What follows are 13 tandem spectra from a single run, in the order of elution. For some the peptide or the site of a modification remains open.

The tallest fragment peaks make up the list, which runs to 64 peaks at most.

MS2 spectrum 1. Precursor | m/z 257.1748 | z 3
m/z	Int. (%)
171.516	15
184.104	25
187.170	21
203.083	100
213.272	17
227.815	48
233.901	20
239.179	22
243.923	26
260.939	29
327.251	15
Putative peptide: unassigned
Precursor neutral mass: 768.503 Da

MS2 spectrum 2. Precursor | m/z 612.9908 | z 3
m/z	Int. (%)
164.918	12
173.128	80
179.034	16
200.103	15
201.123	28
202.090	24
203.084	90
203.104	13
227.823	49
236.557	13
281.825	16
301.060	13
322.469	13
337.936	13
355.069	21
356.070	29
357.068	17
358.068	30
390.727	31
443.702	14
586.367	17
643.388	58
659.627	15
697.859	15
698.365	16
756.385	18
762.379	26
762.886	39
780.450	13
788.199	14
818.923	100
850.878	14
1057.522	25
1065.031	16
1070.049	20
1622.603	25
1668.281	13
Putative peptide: unknown
Precursor neutral mass: 1835.951 Da

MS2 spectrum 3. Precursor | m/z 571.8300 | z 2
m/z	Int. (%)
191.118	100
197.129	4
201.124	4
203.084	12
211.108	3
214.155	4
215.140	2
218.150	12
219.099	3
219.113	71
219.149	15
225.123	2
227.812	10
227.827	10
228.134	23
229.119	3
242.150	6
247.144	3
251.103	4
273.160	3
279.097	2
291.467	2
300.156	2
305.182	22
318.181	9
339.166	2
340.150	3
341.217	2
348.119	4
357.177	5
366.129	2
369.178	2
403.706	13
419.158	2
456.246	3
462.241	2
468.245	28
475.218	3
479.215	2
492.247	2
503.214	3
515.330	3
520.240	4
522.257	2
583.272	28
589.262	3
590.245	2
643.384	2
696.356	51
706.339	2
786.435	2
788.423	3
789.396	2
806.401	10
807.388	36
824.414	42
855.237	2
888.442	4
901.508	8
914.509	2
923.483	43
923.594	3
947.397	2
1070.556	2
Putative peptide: not identified
Precursor neutral mass: 1141.645 Da
Several fragments fit a peptide of similar m/z: AFVQLDYSAK, 2+, precursor 571.30. Ions: y(2) 218.150, b(2) 219.113, y(3) 305.182, b(3) 318.181, y(4) 468.245, y(5) 583.272, y(6) 696.356, y(7) 824.414, y(8) 923.483, y(9) 1070.556

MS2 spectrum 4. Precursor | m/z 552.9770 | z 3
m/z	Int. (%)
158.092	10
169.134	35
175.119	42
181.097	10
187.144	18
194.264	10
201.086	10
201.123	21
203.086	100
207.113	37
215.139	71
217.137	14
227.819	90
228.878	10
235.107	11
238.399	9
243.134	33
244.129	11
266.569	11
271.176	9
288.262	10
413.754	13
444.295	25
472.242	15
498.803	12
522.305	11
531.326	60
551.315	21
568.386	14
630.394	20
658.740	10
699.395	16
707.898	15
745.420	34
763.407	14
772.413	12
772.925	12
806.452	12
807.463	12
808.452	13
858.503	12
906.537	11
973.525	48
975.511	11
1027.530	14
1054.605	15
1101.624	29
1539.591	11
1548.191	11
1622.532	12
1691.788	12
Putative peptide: unidentified
Precursor neutral mass: 1655.909 Da

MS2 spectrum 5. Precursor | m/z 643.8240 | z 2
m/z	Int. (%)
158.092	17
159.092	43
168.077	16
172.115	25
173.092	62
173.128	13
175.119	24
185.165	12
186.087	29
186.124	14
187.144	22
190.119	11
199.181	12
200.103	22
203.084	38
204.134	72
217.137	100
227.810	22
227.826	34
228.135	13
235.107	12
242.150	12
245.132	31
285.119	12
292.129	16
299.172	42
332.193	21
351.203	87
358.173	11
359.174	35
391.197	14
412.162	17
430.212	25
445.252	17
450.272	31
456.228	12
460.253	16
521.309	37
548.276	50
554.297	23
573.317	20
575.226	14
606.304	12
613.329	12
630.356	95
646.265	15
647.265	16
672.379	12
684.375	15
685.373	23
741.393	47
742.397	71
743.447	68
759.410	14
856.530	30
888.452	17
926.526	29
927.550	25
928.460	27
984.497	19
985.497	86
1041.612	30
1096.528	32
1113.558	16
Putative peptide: LGYGNDLPFYK - 0.55
Precursor neutral mass: 1285.633 Da
Assignments:
  554.297 y(4)
  391.197 b(4)

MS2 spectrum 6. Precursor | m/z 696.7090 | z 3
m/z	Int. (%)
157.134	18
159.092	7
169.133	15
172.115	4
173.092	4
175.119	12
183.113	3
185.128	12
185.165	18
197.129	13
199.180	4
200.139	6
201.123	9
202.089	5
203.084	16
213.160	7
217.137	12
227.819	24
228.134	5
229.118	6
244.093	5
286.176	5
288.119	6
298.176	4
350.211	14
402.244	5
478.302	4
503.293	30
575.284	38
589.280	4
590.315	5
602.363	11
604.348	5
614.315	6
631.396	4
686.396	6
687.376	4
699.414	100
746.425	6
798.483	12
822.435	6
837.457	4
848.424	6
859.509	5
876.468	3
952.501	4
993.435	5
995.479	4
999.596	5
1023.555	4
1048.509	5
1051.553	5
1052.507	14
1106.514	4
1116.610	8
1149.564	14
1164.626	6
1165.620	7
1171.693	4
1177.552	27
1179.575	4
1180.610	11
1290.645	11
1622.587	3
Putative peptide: unassigned
Precursor neutral mass: 2087.105 Da

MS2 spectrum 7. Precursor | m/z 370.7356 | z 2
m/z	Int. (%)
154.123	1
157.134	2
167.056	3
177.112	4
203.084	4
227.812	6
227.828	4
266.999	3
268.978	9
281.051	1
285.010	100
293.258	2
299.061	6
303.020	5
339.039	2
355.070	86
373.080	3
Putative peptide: unassigned
Precursor neutral mass: 739.457 Da

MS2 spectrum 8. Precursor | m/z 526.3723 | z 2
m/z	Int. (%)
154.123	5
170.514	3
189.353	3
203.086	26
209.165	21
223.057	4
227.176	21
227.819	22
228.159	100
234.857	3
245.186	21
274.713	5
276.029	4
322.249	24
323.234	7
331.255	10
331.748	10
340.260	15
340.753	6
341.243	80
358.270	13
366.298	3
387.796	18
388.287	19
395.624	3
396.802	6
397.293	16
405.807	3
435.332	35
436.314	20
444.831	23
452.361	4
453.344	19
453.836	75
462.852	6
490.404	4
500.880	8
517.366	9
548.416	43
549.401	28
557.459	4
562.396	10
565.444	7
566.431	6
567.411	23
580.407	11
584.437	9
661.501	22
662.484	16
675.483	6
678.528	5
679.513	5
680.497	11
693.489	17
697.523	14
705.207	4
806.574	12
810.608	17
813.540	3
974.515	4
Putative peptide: unidentified
Precursor neutral mass: 1050.730 Da

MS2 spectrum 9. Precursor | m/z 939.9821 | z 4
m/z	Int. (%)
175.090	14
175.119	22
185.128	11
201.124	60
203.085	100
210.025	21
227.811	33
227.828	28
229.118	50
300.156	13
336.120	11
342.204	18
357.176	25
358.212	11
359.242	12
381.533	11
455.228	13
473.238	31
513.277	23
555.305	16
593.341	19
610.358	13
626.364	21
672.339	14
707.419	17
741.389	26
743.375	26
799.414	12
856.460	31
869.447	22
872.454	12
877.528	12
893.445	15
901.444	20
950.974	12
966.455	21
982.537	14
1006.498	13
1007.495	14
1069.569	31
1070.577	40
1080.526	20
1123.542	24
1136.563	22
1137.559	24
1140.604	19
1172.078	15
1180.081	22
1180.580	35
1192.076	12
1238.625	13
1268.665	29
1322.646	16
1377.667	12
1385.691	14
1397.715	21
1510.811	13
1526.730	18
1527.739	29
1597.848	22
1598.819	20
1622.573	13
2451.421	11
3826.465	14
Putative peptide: AMLQDIAILTGATVISEEVGM[Oxidation]SLEQASLQDLGTAHK - 0.99
Calculated monoisotopic mass: 3755.8961 Da
Precursor error: +0.8 ppm
Intensity explained: 57%
Precursor neutral mass: 3755.899 Da
Assignments:
  203.085 b(2)
  201.124 int. TV
  229.118 int. DI
  1070.577 b(10)
  1180.580 y(22)^2 M+1
  1069.569 y(10)
  856.460 b(8)
  1268.665 y(12)
  743.375 b(7)
  741.389 y(7)
  357.176 int. LQD
  1123.542 y(21)^2
  513.277 y(5)
  1597.848 y(15)
  1180.081 y(22)^2
  869.447 y(8)
  626.364 y(6)
  1397.715 y(13)
  901.444 y(17)^2
  1140.604 y(11)
  982.537 y(9)
  175.090 a(2)
  672.339 b(6)
  1385.691 y(27)-H2O^2
  1006.498 y(19)-H2O^2
  300.156 int. DIA
  1510.811 y(14)
  799.414 y(15)^2
  950.974 y(18)^2
  185.128 int. IA

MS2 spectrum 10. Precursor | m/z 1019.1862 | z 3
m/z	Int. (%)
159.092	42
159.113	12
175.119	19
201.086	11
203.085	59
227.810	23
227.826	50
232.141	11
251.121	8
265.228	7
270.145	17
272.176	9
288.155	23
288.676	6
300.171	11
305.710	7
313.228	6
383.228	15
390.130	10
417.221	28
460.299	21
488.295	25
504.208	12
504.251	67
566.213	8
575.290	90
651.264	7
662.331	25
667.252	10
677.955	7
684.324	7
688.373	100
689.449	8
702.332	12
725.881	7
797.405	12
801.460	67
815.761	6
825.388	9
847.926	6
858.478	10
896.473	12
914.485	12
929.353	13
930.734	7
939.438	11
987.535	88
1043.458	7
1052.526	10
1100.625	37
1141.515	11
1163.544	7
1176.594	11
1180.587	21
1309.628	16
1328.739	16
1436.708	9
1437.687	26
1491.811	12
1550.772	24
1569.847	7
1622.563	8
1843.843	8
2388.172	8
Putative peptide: none found
Precursor neutral mass: 3054.537 Da

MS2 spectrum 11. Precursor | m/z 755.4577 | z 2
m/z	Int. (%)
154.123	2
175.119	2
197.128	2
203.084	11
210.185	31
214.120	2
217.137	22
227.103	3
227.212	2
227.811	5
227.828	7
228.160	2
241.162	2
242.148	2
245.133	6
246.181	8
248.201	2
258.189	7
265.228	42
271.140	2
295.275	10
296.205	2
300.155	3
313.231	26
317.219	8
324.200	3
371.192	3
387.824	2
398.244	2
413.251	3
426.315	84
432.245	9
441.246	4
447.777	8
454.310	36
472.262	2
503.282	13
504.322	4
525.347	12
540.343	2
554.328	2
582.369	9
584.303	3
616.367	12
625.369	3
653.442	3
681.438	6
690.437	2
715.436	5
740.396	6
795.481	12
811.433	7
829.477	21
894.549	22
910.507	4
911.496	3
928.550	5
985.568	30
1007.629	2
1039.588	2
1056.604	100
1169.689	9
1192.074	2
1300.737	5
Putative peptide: no reliable match
Precursor neutral mass: 1508.901 Da

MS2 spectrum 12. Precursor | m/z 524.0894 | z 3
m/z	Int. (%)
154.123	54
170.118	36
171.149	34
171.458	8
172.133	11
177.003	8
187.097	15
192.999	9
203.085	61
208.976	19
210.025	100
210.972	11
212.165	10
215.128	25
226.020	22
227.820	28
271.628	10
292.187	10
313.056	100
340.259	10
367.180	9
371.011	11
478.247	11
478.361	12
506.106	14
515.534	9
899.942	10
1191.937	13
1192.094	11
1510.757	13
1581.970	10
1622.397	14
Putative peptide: no peptide assigned
Precursor neutral mass: 1569.246 Da

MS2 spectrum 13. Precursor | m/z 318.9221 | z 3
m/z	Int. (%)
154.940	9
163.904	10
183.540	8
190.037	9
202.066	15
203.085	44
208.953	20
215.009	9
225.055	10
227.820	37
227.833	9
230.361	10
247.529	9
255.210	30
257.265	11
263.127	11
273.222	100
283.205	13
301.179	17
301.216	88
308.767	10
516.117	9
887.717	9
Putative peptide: no peptide assigned
Precursor neutral mass: 953.744 Da

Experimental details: Digestion enzyme: trypsin. Acquired on Orbitrap Exploris 240.